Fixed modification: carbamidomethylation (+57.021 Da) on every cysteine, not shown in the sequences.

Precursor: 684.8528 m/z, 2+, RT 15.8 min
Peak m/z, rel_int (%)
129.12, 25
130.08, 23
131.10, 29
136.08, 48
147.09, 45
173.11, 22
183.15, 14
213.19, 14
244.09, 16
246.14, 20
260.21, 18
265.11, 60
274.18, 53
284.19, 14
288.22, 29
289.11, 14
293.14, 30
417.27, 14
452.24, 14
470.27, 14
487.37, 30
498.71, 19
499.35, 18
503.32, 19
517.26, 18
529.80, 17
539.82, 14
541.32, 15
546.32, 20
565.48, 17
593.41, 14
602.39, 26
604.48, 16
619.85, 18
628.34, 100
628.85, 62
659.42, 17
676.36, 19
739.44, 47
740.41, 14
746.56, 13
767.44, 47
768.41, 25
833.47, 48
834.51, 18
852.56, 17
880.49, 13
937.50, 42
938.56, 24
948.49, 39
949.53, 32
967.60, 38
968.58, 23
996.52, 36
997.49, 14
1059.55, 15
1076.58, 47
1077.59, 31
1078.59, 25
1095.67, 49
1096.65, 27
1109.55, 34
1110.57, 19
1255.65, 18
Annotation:
| m/z | ion |
|---|---|
| 129.12 | y1-H2O |
| 147.09 | y1 |
| 246.14 | a2 |
| 260.21 | y2 |
| 274.18 | b2 |
| 470.27 | y4-NH3 |
| 487.37 | y4 |
| 517.26 | b4 |
| 602.39 | y5 |
| 628.34 | y10++ |
| 739.44 | y6 |
| 740.41 | y6 isotope |
| 767.44 | b6 |
| 768.41 | b6 isotope |
| 852.56 | y7 |
| 967.60 | y8 |
| 968.58 | y8 isotope |
| 996.52 | b8 |
| 997.49 | b8 isotope |
| 1095.67 | y9 |
| 1096.65 | y9 isotope |
| 1109.55 | b9 |
| 1110.57 | b9 isotope |
| 1255.65 | y10 |
What it could be:
1) ICQDIHDNLLK: 0.99
Modified residues: only the fixed ones
Molecular formula: C58H97N17O19S
Precursor mass error: +3.1 ppm
Explained intensity: 44%
Bonds covered: 10 of 10
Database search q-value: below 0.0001
Protein: MIP18 family-like domain-containing protein (Nmar_0262, A9A330)
Residues: 74-84
Taxon: Nitrosopumilus maritimus
Observed mass: 1367.691 Da
Order not fixed by the main ion series: none

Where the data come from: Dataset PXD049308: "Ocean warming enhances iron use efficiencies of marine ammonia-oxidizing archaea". In terms of species, the sample is from Nitrosopumilus maritimus SCM1. Recorded for this sample: strain: SCM1; material: whole cells; medium: trace metal clean medium with 1 mM ammonia. The peptides come from proteins digested with trypsin. Measured on Orbitrap Fusion. Fragment masses are of low resolution, good to about 0.5 m/z.